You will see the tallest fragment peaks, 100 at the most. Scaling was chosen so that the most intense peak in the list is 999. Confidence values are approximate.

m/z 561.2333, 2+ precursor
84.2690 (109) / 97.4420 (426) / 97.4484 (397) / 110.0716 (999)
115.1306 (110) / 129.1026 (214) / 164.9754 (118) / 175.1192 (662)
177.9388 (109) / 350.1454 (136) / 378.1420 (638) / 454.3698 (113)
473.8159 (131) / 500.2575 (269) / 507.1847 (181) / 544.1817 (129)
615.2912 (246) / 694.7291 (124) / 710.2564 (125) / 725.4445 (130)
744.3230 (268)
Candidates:
  [Gln->pyro-Glu]-QEHEDSTHR 98%
Mods: cyclisation to pyroglutamate on the N-terminus | Calculated monoisotopic mass: 1120.4534 Da | Backbone bonds with an ion: 4 of 8 | Protein's organism: Mus musculus | Neutral mass: 1120.452 Da | Order taken from the database: Q1-H3, S6-H8
Ion assignments: {"175.1192": "y1", "500.2575": "y4", "615.2912": "y5", "744.3230": "y6", "378.1420": "b3", "507.1847": "b4", "350.1454": "a3", "110.0716": "immonium H"}

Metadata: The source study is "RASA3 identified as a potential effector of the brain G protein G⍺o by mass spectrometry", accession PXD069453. Species sampled: Mus musculus. Whole brain lysate pretreated with GDP or GTPγS; anti-Gαo or control IgG crosslinked-bead IP; short SDS-PAGE gel plug, in-gel trypsin digestion; nanoACQUITY UPLC C18, Q Exactive Plus DDA HCD. Recorded for this sample: material: whole brain lysate immunoprecipitate; treatment: anti-Gαo IP, GDP; dose: 100 µM nucleotide; extract: gel plug in-gel tryptic digest. The protease here was trypsin. Acquisition details: instrument Q Exactive Plus, fragmentation HCD.